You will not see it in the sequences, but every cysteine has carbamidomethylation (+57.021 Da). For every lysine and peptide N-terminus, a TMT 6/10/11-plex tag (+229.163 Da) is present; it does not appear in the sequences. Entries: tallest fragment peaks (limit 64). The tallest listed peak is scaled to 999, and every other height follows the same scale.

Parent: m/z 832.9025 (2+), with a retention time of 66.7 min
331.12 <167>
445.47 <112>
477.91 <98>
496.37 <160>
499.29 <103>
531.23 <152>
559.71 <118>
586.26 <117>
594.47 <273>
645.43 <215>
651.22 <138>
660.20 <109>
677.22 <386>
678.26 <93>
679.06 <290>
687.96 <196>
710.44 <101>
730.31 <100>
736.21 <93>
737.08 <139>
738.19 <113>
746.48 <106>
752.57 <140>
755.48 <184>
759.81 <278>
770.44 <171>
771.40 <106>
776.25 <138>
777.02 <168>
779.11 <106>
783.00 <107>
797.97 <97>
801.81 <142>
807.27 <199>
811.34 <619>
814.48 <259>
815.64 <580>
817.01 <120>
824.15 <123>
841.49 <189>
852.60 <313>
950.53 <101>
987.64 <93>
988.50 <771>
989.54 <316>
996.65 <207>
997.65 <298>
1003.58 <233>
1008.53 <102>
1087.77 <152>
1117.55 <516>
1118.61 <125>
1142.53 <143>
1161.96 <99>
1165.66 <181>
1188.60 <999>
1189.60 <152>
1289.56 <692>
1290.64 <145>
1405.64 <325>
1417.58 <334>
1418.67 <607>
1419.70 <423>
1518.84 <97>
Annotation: {"y6": 677.22, "b3 +GPD": 499.29, "b6 +GLT": 770.44, "b7 +A": 841.49, "b8 +F": 988.50, "b9 +E": 1117.55, "b10 +A": 1188.60, "b11 +T": 1289.56, "b13 +DN": 1518.84, "y5-NH3": 531.23, "y6-NH3": 660.20, "y7-NH3": 807.27, "y6 isotope": 678.26, "b6 isotope": 771.40, "b8 isotope": 989.54, "b9 isotope": 1118.61, "b10 isotope": 1189.60, "b11 isotope": 1290.64}
Suggested sequence: GPDGLTAFEATDNQ
Chance of being right: 99%
Alternatives: none found
Mods: only the fixed ones; Chemical formula: C68[13C]4H110N17[15N]O27; Precursor error: +0.7 ppm; Share of listed intensity explained: 37%; Backbone bonds with an ion: 8 of 13; Order taken from the database: G1-D3, G4-T6, D12-N13

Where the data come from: Taxon: Homo sapiens. Sample details: material: washed platelets; clinical group: healthy; extract: phosphotyrosine immunoaffinity enriched peptides. Digestion was done with trypsin. Spectra were acquired by CID fragmentation; the instrument was Orbitrap Fusion ETD. Fragment tolerance: 0.5 m/z.